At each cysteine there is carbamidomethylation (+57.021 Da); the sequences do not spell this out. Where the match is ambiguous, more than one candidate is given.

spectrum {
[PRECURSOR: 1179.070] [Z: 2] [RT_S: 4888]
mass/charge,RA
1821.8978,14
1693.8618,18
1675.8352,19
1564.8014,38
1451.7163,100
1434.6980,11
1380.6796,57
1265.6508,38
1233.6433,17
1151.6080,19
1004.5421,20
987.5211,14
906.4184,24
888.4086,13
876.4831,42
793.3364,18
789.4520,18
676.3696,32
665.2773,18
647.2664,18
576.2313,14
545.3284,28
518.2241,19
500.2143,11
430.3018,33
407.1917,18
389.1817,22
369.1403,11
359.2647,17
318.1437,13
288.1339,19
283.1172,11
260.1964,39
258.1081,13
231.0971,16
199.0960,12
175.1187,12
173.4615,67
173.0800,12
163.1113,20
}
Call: ASFTEEQLSDNFQAIMDAIVK (98%)
Molecular formula: C103H161N25O36S
Calculated monoisotopic mass: 2356.1257 Da
Share of listed intensity explained: 53%
Measured neutral mass: 2356.125 Da
Residues whose order the peaks leave open: A1-T4, S9-A14, I19-K21
Assigned peaks: internal-TE = 231.0971 | internal-EQ = 258.1081 | b3-H2O = 288.1339 | y3 = 359.2647 | b4-H2O = 389.1817 | b4 = 407.1917 | y4 = 430.3018 | b5-H2O = 518.2241 | y5 = 545.3284 | b6-H2O = 647.2664 | b6 = 665.2773 | y6 = 676.3696 | y7 = 789.4520 | b7 = 793.3364 | b8-H2O = 888.4086 | b8 = 906.4184 | y13-NH3 = 1434.6980 | y13 = 1451.7163 | y14 = 1564.8014 | y15-NH3 = 1675.8352 | y16 = 1821.8978

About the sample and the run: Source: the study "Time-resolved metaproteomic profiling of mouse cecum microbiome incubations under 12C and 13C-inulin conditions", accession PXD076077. Mouse cecal microbial communities were incubated anaerobically in diluted medium with inulin, either unlabeled or uniformly 13C-labeled, to trace substrate assimilation into proteins by proteomic stable isotope probing. Samples were taken over a 24-hour time course (0–24 h) with biological replicates and analysed by label-free metaproteomics. Digestion protease: trypsin. Tandem mass spectra were obtained on Orbitrap Fusion by means of HCD fragmentation.